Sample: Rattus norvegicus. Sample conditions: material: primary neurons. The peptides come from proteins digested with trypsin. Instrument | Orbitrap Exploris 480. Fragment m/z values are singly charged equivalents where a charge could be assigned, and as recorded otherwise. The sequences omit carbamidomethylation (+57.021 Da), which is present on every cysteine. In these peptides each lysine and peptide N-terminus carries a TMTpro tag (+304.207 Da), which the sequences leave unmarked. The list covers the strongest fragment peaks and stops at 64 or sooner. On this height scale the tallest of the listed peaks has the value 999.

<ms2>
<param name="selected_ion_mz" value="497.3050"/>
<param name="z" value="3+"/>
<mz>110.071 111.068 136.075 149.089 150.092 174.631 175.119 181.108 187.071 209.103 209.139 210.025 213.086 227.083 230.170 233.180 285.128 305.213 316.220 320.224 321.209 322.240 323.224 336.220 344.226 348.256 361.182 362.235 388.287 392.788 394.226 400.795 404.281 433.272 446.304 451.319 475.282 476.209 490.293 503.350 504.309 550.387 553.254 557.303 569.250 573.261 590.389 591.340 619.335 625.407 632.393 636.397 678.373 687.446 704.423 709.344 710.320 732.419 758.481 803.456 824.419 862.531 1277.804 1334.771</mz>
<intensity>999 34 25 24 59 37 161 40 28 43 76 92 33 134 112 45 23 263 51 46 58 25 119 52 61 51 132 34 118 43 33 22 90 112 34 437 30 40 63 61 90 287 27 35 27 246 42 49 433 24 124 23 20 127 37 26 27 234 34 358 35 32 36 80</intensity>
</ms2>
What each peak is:
imm H: 110.07
tag ion: 305.21
y3++: 344.23
a1: 348.26
y1: 451.32
b2: 504.31
y3: 687.45
a4: 704.42
b4: 732.42
y4: 758.48
b5: 803.46
Possible sequences:
#1 AQVEAVHK - likely, 65%
#2 AQVEAHVK - unlikely, 15%
The order of two neighbouring residues is in doubt.
Precursor neutral mass: 1488.893 Da